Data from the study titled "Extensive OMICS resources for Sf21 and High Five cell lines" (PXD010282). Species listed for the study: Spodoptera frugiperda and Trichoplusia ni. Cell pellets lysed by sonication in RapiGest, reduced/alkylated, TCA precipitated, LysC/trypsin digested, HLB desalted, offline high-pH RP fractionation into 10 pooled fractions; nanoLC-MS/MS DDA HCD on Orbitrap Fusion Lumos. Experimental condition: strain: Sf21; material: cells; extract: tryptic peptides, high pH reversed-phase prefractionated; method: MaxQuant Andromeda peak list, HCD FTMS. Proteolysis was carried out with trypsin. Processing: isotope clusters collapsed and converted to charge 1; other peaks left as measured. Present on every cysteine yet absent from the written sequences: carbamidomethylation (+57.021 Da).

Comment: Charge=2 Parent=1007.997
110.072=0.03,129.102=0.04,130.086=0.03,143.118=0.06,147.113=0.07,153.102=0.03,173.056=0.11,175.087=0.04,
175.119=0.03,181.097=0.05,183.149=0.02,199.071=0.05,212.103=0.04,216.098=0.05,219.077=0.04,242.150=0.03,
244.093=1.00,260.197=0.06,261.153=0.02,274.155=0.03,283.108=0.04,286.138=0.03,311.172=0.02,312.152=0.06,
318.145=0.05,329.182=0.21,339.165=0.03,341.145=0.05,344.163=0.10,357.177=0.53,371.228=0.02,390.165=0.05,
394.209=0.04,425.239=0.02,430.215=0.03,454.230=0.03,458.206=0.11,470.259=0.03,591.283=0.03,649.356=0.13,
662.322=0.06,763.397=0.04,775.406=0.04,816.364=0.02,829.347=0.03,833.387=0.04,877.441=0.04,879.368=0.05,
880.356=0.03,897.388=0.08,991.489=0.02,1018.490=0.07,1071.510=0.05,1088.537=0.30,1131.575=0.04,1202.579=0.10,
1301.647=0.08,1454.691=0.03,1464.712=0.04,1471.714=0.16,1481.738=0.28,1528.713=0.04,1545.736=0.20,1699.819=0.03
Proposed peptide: DGAIIPM(ox)VNPNNNPYEIK - 99%
Calculated monoisotopic mass: 2013.9830 Da
Bonds covered: 13 of 17
Explained peaks: 244.093 = b3, 357.177 = b4, 1088.537 = y9, 1481.738 = y13-CH4SO, 329.182 = a4, 1545.736 = y13, 649.356 = y5, 173.056 = b2, 458.206 = int. PM(ox)VN, 1202.579 = y10, 344.163 = int. PM(ox)V, 1301.647 = y11, 147.113 = y1, 260.197 = y2, 390.165 = int. PYE, 216.098 = a3, 1071.510 = y9-NH3, 763.397 = y6, 129.102 = y1-H2O, 212.103 = int. NP, 1528.713 = y13-NH3, 877.441 = y7, 130.086 = y1-NH3, 470.259 = b5, 242.150 = int. GAI, 339.165 = b4-H2O, 991.489 = y8, 371.228 = y3-H2O, 311.172 = int. VNP